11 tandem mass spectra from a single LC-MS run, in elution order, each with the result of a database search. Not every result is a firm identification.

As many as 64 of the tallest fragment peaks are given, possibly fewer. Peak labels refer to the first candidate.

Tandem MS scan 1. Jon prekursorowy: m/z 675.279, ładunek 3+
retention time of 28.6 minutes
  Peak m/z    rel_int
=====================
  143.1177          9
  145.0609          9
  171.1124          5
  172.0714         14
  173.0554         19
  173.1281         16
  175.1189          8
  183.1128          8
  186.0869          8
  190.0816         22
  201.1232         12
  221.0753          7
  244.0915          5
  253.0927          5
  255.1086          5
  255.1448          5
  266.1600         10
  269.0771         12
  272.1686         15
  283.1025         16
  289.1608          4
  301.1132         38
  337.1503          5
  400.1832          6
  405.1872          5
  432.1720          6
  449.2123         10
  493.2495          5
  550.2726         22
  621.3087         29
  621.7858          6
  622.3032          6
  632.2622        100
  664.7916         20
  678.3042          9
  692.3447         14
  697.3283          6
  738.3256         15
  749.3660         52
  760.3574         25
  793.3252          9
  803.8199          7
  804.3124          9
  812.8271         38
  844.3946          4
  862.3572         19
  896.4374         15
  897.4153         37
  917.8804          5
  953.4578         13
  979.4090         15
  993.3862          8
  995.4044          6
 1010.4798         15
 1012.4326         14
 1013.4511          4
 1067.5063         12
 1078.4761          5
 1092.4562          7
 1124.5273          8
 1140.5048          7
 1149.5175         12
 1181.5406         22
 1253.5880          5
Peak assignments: 632.26: y5, 812.83: y13^2+, 301.11: b3, 897.42: y7, 760.36: y6, 664.79: y11^2+, 173.06: b2, 862.36: y14^2+, 283.10: b3-H2O, 738.33: y12^2+, 272.17: y2, 1012.43: y8, 266.16: HK internal, 449.21: y7^2+, 145.06: a2, 804.31: y13-NH3^2+, 175.12: y1, 186.09: GQ internal, 1140.50: y9, 803.82: y13-H2O^2+, 400.18: b4, 995.40: y8-NH3, 432.17: STQD internal, 255.14: y2-NH3, 917.88: y15-NH3^2+, 253.09: DH internal, 244.09: QD internal
Call: N[+0.9840]GQVC[+45.9877]FSTQDHKPC[+45.9877]NPR
Conf.: leaning
Lower-ranked matches: NGQ[+0.9840]VC[+45.9877]FSTQDHKPC[+45.9877]NPR [doubtful]
Protein: Protein phosphatase 1B (PPM1B, A0A8C0N3R5)

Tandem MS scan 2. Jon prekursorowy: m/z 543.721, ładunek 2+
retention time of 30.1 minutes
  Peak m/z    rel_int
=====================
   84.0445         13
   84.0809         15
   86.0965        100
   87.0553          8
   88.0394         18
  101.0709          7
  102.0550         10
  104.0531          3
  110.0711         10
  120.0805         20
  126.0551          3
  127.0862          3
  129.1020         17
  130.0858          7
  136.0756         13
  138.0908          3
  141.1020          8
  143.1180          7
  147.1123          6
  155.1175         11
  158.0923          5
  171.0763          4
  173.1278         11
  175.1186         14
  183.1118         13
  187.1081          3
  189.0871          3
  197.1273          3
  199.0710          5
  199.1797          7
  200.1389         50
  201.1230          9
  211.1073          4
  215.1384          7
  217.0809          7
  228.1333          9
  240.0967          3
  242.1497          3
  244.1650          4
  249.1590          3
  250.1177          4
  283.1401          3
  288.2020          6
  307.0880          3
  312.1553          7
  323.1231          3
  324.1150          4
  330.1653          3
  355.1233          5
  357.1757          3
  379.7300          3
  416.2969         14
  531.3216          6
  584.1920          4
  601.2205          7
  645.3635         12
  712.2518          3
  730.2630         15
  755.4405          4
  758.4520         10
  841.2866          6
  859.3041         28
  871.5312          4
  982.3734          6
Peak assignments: -
Call: no reliable match

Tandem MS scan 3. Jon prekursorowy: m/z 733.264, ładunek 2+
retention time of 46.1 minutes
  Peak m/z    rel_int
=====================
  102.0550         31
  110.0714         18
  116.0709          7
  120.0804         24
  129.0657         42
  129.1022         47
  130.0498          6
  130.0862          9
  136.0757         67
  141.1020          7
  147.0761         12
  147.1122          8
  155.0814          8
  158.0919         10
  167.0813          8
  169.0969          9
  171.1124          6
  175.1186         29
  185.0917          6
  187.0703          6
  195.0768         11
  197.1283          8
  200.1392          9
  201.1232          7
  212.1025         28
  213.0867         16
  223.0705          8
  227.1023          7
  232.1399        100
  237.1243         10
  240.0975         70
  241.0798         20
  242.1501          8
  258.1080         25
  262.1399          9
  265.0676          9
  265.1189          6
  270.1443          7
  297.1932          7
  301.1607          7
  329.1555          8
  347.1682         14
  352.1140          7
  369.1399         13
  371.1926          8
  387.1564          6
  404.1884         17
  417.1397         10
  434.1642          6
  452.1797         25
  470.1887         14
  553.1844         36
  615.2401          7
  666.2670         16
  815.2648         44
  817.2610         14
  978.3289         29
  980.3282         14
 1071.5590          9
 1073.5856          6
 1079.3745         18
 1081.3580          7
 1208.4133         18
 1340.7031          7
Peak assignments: 232.14: y2, 240.10: b2-H2O, 136.08: imm. Y, 815.26: y7, 553.18: y5, 102.06: a1, 978.33: y8, 175.12: y1, 258.11: b2, 241.08: b2-NH3, 1208.41: y10, 1079.37: y9, 404.19: y4, 666.27: y6, 470.19: b4-H2O, 347.17: y3, 369.14: b3-H2O, 158.09: y1-NH3, 237.12: TY-CO internal, 329.16: y3-H2O, 265.12: TY internal
Call: EQETYC[+45.9877]IC[+45.9877]GN[+0.9840]GR
Conf.: fairly confident
Protein: Alpha-2-macroglobulin (A2M, Q7SIH1)

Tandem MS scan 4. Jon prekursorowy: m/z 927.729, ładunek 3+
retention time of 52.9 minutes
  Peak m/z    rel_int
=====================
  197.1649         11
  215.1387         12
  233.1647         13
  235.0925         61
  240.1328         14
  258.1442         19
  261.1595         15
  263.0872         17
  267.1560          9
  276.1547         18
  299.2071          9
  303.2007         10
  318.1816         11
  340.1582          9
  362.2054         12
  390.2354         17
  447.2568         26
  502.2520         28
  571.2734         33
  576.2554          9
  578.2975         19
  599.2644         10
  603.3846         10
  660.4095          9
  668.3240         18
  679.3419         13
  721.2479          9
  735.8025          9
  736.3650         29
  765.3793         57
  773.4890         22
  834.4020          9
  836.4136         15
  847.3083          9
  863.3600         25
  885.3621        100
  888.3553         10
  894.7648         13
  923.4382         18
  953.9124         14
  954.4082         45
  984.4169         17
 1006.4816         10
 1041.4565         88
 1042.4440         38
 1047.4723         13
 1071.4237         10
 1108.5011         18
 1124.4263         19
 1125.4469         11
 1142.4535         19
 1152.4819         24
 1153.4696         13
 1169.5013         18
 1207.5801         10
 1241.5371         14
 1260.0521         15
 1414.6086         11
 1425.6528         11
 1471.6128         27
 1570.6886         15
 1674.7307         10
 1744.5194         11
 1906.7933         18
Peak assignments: 885.36: y9, 1041.46: y11, 235.09: a2, 736.37: y8, 1471.61: y16, 447.26: y5, 1152.48: y12-NH3, 578.30: y6, 258.14: TVG internal, 1169.50: y12, 984.42: y10, 390.24: y4, 263.09: b2, 1570.69: y17, 240.13: TVG-H2O internal, 679.34: y7, 1414.61: y15, 303.20: y3, 576.26: y12-H2O^2+, 340.16: TTH internal
Call: IC[+45.9877]STDGFTTHTVGSSAQGVC[+45.9877]GTMGSGVK selected as M+1
Conf.: fairly confident

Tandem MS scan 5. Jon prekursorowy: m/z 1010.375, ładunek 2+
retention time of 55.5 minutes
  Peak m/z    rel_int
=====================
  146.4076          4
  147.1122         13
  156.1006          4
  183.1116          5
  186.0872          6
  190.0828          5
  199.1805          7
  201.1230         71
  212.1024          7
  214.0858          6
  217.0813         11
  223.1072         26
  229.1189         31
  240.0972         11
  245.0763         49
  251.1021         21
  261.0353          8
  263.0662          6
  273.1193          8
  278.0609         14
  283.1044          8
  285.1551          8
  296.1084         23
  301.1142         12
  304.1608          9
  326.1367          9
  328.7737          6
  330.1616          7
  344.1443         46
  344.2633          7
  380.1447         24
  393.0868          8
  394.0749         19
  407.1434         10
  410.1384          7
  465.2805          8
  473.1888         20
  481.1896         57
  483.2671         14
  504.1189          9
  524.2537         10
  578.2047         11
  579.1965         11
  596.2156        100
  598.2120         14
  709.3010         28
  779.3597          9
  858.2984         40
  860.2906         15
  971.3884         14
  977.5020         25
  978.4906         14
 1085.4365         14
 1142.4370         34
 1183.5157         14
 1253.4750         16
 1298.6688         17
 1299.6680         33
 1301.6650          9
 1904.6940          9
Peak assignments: 596.22: y5, 201.12: a2, 481.19: y4, 245.08: DE internal, 344.14: b3, 858.30: y7, 1142.44: y10, 229.12: b2, 709.30: y6, 296.11: y2, 473.19: b4, 394.07: DEC[+45.9877] internal, 1253.48: y11-NH3, 860.29: b7-H2O, 278.06: C[+45.9877]Q internal, 971.39: y8, 1085.44: y9, 147.11: y1, 301.11: N[+0.9840]GQ internal, 217.08: DE-CO internal, 579.20: y5-NH3, 407.14: y3-NH3, 1904.69: y16, 326.14: b3-H2O, 285.16: GNL internal, 186.09: QG internal
Call: DIDEC[+45.9877]QQGNLC[+45.9877]IN[+0.9840]GQC[+45.9877]K
Conf.: fairly confident

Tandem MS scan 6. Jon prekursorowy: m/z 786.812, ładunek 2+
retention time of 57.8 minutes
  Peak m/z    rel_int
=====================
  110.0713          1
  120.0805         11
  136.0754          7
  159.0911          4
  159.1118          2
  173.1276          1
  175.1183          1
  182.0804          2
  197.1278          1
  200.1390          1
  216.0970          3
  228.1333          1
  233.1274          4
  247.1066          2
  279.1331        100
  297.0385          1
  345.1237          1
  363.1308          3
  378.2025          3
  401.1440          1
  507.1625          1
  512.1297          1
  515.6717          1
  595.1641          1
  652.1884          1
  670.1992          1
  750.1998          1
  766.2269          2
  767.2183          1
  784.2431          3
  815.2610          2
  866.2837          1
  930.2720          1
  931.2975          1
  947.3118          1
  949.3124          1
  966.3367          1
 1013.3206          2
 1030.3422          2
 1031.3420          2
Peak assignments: 279.13: y2, 120.08: imm. F, 136.08: imm. Y, 784.24: b7, 363.13: b3, 378.20: y3, 216.10: b2, 182.08: y1, 1031.34: b9-H2O iso1, 766.23: b7-H2O, 1030.34: b9-H2O, 670.20: b6, 595.16: b5-H2O, 930.27: b8-NH3, 652.19: b6-H2O, 767.22: b7-NH3, 947.31: b8, 345.12: b3-H2O, 297.04: M[+15.9949]C[+45.9877] internal, 197.13: VP internal, 512.13: b4
Call: NTM[+15.9949]C[+45.9877]TGNYTFVPY
Conf.: fairly confident
Protein: mitogen-activated protein kinase kinase kinase (MAP3K5, A0A8C0M897)

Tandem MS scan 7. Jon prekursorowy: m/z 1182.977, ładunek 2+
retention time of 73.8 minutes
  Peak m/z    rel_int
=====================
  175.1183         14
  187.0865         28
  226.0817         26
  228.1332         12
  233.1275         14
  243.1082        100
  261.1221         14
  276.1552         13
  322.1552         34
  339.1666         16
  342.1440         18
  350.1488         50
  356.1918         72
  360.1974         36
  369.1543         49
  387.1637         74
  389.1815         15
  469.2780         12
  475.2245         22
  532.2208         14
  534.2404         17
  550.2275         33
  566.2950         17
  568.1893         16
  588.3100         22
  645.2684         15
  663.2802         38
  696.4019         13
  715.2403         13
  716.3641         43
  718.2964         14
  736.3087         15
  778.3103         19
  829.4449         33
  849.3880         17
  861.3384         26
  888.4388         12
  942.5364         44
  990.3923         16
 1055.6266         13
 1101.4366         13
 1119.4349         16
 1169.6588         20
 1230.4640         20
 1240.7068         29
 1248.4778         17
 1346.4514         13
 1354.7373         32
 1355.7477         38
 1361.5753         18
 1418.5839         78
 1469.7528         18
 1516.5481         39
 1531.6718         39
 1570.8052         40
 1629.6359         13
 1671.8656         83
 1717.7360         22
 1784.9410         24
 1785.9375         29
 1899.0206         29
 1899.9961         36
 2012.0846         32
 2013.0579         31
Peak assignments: 1418.58: y12-H3PO4, 387.16: b3, 369.15: b3-H2O, 1516.55: y12, 1531.67: y13-H3PO4, 663.28: y5, 550.23: b4, 861.34: y7-H3PO4, 1717.74: y14-H3PO4, 778.31: y6, 1361.58: y11-H3PO4, 849.39: b6, 1248.48: y10-H3PO4, 534.24: y4, 1119.43: y9-H3PO4, 990.39: y8-H3PO4, 736.31: b5, 645.27: y5-H2O, 718.30: b5-H2O, 532.22: b4-H2O, 276.16: y2, 1346.45: y10, 1629.64: y13
Call: EAWYWLGLEEET[Phospho]DEEEEK
Conf.: confident
Modifications: phosphorylation on T12
Chemical formula: C102H142N21O42P
Stretches of unproven order: E1-W3, G7-L8, E9-T12, E17-K18

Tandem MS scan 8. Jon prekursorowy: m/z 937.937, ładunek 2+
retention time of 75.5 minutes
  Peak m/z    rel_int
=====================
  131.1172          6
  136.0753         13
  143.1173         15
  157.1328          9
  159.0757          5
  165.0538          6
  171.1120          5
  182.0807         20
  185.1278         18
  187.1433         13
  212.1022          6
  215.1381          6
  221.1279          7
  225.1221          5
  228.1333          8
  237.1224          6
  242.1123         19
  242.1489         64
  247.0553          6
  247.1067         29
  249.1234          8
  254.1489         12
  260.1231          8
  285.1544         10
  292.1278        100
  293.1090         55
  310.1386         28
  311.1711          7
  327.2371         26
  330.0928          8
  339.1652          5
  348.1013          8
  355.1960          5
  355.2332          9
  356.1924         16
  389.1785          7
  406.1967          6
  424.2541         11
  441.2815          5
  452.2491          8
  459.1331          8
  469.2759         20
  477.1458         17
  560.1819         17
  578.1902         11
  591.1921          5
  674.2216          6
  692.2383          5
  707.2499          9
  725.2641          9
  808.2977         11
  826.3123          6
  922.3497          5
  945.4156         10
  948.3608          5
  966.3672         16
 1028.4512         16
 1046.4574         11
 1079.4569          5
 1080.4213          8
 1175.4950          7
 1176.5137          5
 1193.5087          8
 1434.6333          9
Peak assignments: 292.13: y2-H2O, 242.15: b3, 293.11: y2-NH3, 310.14: y2, 327.24: a4, 182.08: y1, 469.28: b5, 242.11: TGT-H2O internal, 185.13: b2, 477.15: PC[+45.9877]TE internal, 356.19: AGIN internal, 1028.45: b10-H2O, 136.08: imm. Y, 1046.46: b10, 578.19: PC[+45.9877]TET internal, 285.15: GIN internal, 945.42: b9, 355.23: b4, 725.26: PC[+45.9877]TETF internal, 157.13: a2, 1434.63: b14-H2O, 348.10: PC[+45.9877]T internal, 260.12: TGT internal, 330.09: PC[+45.9877]T-H2O internal, 452.25: b5-NH3, 406.20: y3-NH3, 1176.51: b11-NH3, 441.28: a5
Call: LAGINPC[+45.9877]TETFTGTLQY
Conf.: fairly confident
Protein: mitogen-activated protein kinase kinase kinase (MAP3K5, A0A8C0M897)

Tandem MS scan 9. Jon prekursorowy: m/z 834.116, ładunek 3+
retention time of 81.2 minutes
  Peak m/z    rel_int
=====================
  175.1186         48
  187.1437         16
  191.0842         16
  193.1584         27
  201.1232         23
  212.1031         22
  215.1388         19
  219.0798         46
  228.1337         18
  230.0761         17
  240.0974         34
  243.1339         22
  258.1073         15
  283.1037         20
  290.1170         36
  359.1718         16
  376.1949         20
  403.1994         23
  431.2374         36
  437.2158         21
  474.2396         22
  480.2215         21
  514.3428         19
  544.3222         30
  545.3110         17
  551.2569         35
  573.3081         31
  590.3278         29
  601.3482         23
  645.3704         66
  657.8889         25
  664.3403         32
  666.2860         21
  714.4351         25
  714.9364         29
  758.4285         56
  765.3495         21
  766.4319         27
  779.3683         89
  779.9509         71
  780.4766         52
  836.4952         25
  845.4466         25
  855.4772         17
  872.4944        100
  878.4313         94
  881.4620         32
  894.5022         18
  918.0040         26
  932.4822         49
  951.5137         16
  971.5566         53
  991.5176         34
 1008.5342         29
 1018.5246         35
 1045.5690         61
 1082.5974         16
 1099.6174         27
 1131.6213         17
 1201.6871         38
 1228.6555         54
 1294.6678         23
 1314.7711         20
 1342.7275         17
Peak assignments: 872.49: y7, 645.37: y5, 1228.66: y10, 971.56: y8, 175.12: y1, 219.08: b2, 290.12: b3, 431.24: y3, 573.31: b6, 544.32: y4, 1099.62: y9, 403.20: b4, 474.24: b5, 855.48: y7-NH3, 545.31: a6, 1082.60: y9-NH3, 191.08: a2
Call: M[Oxidation]AALAVSLEQQLEQVNLTLQQR selected as M+1
Conf.: confident
Modifications: oxidation on M1
Chemical formula: C106H183N31O36S
Protein: Golgin A3 (GOLGA3, A0A8C0PBI3)
Stretches of unproven order: M1-A2, S7-L12, N16-L17

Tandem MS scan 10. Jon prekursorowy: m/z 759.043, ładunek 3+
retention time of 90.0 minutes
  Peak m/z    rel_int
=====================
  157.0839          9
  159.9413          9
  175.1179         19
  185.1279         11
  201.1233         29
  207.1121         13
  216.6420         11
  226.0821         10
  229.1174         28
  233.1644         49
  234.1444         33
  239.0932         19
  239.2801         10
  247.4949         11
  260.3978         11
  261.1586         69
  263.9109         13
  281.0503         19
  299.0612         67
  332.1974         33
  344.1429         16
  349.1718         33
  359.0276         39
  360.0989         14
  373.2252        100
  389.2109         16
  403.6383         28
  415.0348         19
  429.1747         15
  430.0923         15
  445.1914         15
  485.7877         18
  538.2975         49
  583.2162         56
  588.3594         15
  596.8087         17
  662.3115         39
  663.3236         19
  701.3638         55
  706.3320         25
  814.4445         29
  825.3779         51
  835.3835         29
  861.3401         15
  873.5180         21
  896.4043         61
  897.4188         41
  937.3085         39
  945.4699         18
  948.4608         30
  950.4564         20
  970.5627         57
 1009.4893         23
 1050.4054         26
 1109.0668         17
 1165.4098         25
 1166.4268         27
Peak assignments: 261.16: b2, 896.40: y8, 825.38: y7, 233.16: a2, 662.31: y6, 332.20: b3, 234.14: y2, 1009.49: y9, 429.17: GNQE internal
Call: FLAITTDC[+45.9877]LQLLAYGNQESK selected as M+1
Conf.: fairly confident

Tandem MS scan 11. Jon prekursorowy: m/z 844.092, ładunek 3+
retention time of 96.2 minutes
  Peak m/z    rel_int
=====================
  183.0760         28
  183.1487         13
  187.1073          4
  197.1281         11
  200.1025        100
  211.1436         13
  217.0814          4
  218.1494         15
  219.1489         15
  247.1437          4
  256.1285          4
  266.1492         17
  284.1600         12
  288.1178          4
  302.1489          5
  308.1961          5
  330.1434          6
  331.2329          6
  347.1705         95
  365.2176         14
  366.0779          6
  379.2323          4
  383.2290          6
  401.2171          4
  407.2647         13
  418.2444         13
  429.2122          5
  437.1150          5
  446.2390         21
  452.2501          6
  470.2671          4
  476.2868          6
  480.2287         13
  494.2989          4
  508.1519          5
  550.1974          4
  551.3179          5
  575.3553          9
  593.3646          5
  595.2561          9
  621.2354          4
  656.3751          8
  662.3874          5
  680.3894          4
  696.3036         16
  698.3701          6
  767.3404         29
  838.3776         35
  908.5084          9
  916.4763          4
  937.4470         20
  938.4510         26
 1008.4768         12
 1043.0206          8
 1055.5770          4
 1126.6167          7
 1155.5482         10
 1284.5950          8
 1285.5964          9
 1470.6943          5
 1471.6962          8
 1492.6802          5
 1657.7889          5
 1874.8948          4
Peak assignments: 200.10: b2, 347.17: b3, 838.38: y8, 767.34: y7, 183.08: b2-NH3, 446.24: b4, 937.45: y9, 266.15: PVS-H2O internal, 696.30: y6, 218.15: y2, 219.15: FV-CO internal, 183.15: PL-CO internal, 407.26: VPLP internal, 418.24: a4, 480.23: y4, 211.14: PL internal, 284.16: PVS internal, 1008.48: y10, 197.13: VP internal, 1155.55: y11, 595.26: y5, 1043.02: y20^2+, 656.38: b6, 383.23: PVSV internal, 366.08: TDC[+45.9877] internal, 330.14: b3-NH3, 331.23: y3, 308.20: PLP internal, 437.12: ATDC[+45.9877] internal, 429.21: b4-NH3, 593.36: PLPVSV internal, 1492.68: y14, 247.14: FV internal, 494.30: PLPVS internal, 187.11: VS internal, 217.08: TD internal, 1874.89: y18, 288.12: ATD internal
Call: AQFVPLPVSVSVEFAVAATDC[Methylthio]IAK and a sodium ion in place of a proton (+21.982 Da), position not fixed by the fragments
Conf.: tentative

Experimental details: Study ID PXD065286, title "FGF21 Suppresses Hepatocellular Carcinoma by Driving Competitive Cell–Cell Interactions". The analysed material came from Canis lupus familiaris. The digesting enzyme was trypsin. The peptides were measured on Q Exactive.